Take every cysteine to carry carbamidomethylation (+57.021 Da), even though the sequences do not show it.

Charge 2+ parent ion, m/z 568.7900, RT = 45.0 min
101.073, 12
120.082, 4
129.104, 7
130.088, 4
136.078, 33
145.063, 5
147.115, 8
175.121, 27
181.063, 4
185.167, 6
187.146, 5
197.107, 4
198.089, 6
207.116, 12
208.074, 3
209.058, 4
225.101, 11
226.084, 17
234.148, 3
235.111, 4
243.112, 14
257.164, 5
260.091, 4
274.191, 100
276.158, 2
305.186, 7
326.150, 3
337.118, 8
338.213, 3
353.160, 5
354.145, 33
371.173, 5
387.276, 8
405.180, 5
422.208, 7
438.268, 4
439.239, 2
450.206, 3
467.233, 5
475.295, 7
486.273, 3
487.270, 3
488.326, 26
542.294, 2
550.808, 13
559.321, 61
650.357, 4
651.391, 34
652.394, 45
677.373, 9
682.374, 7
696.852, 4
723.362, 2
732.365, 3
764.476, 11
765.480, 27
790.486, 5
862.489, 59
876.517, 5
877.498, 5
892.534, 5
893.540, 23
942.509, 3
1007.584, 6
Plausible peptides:
1. SGDSLW(+15.99)GIASK	40%
2. none of these	60%
Neutral mass: 1135.565 Da
Annotated peaks:
101.073, 12 [n/a]
120.082, 4 [n/a]
129.104, 7 [y_1-H2O]
130.088, 4 [y_1-NH3]
136.078, 33 [n/a]
145.063, 5 [b_2]
147.115, 8 [y_1]
175.121, 27 [n/a]
181.063, 4 [n/a]
185.167, 6 [n/a]
187.146, 5 [n/a]
197.107, 4 [n/a]
198.089, 6 [n/a]
207.116, 12 [n/a]
208.074, 3 [n/a]
209.058, 4 [n/a]
225.101, 11 [n/a]
226.084, 17 [n/a]
234.148, 3 [y_2]
235.111, 4 [n/a]
243.112, 14 [n/a]
257.164, 5 [n/a]
260.091, 4 [b_3]
274.191, 100 [n/a]
276.158, 2 [n/a]
305.186, 7 [y_3]
326.150, 3 [n/a]
337.118, 8 [n/a]
338.213, 3 [n/a]
353.160, 5 [n/a]
354.145, 33 [n/a]
371.173, 5 [n/a]
387.276, 8 [n/a]
405.180, 5 [n/a]
422.208, 7 [n/a]
438.268, 4 [n/a]
439.239, 2 [n/a]
450.206, 3 [n/a]
467.233, 5 [n/a]
475.295, 7 [y_5]
486.273, 3 [n/a]
487.270, 3 [n/a]
488.326, 26 [n/a]
542.294, 2 [n/a]
550.808, 13 [n/a]
559.321, 61 [n/a]
650.357, 4 [n/a]
651.391, 34 [n/a]
652.394, 45 [n/a]
677.373, 9 [y_6]
682.374, 7 [n/a]
696.852, 4 [n/a]
723.362, 2 [n/a]
732.365, 3 [n/a]
764.476, 11 [n/a]
765.480, 27 [n/a]
790.486, 5 [n/a]
862.489, 59 [n/a]
876.517, 5 [n/a]
877.498, 5 [y_8]
892.534, 5 [n/a]
893.540, 23 [n/a]
942.509, 3 [n/a]
1007.584, 6 [n/a]

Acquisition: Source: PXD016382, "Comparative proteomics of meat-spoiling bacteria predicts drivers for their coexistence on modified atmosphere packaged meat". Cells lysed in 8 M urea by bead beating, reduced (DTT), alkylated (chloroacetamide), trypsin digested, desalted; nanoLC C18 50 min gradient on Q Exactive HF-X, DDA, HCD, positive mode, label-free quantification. Conditions of this sample: material: bacterial cells; medium: meat simulation medium; time: exponential growth phase. The sample was digested using trypsin. Fragmentation: HCD; instrument: Q Exactive HF-X.